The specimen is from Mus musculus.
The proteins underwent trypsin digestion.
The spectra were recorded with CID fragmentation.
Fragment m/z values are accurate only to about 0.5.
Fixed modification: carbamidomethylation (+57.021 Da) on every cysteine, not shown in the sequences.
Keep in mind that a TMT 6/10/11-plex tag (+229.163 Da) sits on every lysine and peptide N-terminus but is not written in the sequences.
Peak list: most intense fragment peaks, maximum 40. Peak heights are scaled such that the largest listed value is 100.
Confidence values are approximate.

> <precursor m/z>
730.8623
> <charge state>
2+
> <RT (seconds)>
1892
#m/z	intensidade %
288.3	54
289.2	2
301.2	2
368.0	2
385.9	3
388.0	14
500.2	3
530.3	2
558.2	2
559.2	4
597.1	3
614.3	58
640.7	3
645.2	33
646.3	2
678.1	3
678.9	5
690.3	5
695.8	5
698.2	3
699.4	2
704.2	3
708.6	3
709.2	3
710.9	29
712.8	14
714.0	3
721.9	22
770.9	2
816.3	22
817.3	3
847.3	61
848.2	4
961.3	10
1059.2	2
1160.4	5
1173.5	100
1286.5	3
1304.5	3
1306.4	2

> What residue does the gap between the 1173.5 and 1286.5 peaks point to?
That is a gap of 113.0, so it matches leucine or isoleucine (L/I) (residue mass 113.1).

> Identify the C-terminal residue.
Arginine, R.

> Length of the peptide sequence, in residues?
It has 11 residues.

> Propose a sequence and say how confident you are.
ATQDSDNPDLR
Est. probability: 0.99
Could also be: none

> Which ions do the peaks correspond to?
1173.5 [b_9], 847.3 [b_6], 614.3 [y_5], 288.3 [y_2], 645.2 [b_4], 721.9 [precursor-H2O++], 816.3 [y_7], 961.3 [b_7], 1160.4 [y_10], 848.2 [b_6 M+1], 1286.5 [b_10], 597.1 [y_5-NH3], 704.2 [a_5], 817.3 [y_7 M+1], 500.2 [y_4], 301.2 [b_1], 1059.2 [y_9], 646.3 [b_4 M+1]

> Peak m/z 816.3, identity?
m/z 816.3 is identified as y_7, representing the last 7 residues (SDNPDLR), charge 1+.

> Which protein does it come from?
AP-1 complex subunit beta-1 (Ap1b1, O35643), residues 510 to 520 (not unique: other genes encoding it, 1).

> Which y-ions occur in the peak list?
y2, y4, y5, y7, y9 and y10.

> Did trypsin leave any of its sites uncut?
Missed cleavages: none.